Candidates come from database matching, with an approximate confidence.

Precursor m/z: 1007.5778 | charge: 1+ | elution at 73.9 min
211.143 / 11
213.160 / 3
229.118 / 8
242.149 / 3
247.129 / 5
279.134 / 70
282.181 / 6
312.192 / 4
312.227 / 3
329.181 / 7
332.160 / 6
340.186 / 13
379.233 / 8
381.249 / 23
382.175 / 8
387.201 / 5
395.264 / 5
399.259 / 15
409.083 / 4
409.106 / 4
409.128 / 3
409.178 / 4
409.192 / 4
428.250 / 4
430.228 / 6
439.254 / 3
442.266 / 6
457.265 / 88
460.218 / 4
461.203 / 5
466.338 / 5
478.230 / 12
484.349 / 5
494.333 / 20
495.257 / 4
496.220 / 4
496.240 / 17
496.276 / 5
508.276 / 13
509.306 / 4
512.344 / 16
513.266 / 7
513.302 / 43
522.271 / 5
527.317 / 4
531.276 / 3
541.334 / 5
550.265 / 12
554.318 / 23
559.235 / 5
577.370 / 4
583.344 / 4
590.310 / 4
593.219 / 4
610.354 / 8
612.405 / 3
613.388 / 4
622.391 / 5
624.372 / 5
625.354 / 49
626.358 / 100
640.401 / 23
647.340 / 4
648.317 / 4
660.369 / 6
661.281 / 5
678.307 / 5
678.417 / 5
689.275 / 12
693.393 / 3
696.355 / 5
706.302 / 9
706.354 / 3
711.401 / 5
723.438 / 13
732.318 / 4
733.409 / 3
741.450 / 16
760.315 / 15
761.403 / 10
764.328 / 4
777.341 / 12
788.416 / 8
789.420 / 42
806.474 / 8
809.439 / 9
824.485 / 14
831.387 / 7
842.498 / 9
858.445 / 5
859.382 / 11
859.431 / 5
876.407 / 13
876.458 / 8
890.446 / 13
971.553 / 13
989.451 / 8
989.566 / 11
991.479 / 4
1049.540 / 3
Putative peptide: VVISLQTTF (99%)
Calculated monoisotopic mass: 1006.5699 Da
Precursor error: +0.6 ppm
Intensity explained: 20%
Bonds covered: 7 of 8
Protein match: Protein HEG homolog 1 (HEG1, Q9ULI3)
Protein positions: 1124-1132
Protein's organism: Homo sapiens
Residues whose order the peaks leave open: none
What each peak is: b6 640.401 | b4-18 381.249 | b5-18 494.333 | y4 496.240 | b5 512.344 | b7 741.450 | b4 399.259 | b8-18 824.485 | b7-18 723.438 | y4-18 478.230 | prec-18 989.566 | y7 809.439 | b8 842.498 | b6-18 622.391 | y6 696.355 | a5 484.349 | a6 612.405 | b3 312.227

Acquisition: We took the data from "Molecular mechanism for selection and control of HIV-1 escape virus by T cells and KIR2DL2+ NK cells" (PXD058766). Species in the dataset: Homo sapiens and Human immunodeficiency virus 1. Sample conditions: strain: CD4.221-C*12:02; material: B lymphoblastoid cells; treatment: HIV-1 NL4-3 PolV472A infection; genotype: virus Pol V472A mutant; time: 3 days post infection; extract: HLA class I peptides (W6/32 immunoprecipitation); fraction: odd fraction pool. Peptides analyzed as is, no protease digest. Spectra from Q Exactive HF.